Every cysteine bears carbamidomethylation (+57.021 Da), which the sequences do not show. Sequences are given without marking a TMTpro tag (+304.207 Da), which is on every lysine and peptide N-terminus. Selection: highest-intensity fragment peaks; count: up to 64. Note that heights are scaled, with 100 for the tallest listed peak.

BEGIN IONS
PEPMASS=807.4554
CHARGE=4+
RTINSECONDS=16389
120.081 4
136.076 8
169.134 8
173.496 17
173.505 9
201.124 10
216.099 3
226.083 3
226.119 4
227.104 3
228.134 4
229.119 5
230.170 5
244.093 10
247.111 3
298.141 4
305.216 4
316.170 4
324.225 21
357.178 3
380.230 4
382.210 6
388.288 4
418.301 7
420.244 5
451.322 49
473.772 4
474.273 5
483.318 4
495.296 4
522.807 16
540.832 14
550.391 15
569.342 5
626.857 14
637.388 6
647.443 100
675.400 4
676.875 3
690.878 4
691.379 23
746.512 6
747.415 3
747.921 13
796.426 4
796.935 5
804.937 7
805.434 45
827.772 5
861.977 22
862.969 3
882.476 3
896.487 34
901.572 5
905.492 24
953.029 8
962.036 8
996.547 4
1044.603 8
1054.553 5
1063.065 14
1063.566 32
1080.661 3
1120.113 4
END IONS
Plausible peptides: {"DKLDGN(deam)ELDLSLSDLNEVPVK": "98%"}
PTMs: deamidation on N6
Monoisotopic mass: 3225.7802 Da
Precursor mass error: +3.8 ppm
Share of listed intensity explained: 75%
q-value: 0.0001
Organism: Mus musculus
Neutral mass: 3225.792 Da
Stretches of unproven order: K2-L3, S13-D14, L15-E17
What each peak is:
y3 647.443
y1 451.322
b9(2+) 805.434
b11-H2O(2+) 896.487
b14(2+) iso1 1063.566
b11(2+) 905.492
b7(2+) 691.379
b10(2+) 861.977
y3(2+) 324.225
y2 550.391
b14(2+) 1063.065
b4(2+) 540.832
b6(2+) 626.857
b8(2+) 747.921
int LS 201.124
int NE 244.093
b12(2+) 962.036
b12-H2O(2+) 953.029
y4 746.512
b5(2+) 569.342
b14-NH3(2+) 1054.553
b9-H2O(2+) iso1 796.935
b1 420.244
int LD 229.119
cleaved tag 305.216
b13-H2O(2+) 996.547
b3(2+) 483.318
b9-H2O(2+) 796.426
int LN 228.134
int LNE 357.178
int NE-CO 216.099
b4 1080.661
int NE-H2O 226.083

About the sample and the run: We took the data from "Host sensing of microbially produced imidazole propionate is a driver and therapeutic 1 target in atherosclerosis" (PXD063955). Organism(s): Mus musculus. Enzymatic digestion was performed using trypsin. Acquisition: HCD on Orbitrap Fusion.